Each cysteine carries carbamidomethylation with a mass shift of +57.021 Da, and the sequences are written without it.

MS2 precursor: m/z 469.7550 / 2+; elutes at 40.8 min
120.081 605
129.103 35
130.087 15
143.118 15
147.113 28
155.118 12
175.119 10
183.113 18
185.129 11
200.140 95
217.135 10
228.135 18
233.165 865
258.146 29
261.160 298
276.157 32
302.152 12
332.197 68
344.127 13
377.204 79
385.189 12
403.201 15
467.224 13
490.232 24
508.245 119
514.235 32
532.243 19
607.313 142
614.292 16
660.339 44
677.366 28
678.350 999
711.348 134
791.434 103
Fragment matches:
  147.11 y1
  276.16 y2
  377.20 y3
  508.25 y4
  607.31 y5
  678.35 y6
  791.43 y7
  261.16 b2
  332.20 b3
  129.10 y1-H2O
  130.09 y1-NH3
  258.15 y2-H2O
  490.23 y4-H2O
  660.34 y6-H2O
  233.17 a2
  185.13 int. LA
  302.15 int. AVM
  403.20 int. AVMT
  120.08 imm F
What it could be:
1. FLAVMTQ(deam)K - firm, 99%
Molecular formula: C43H71N9O12S; Precursor mass error: +1.2 ppm; Explained intensity: 89%; Backbone bonds with an ion: 7 of 7; Protein's organism: Homo sapiens; Precursor neutral mass: 937.495 Da

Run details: Sample organism: Homo sapiens. Fragmentation type: HCD.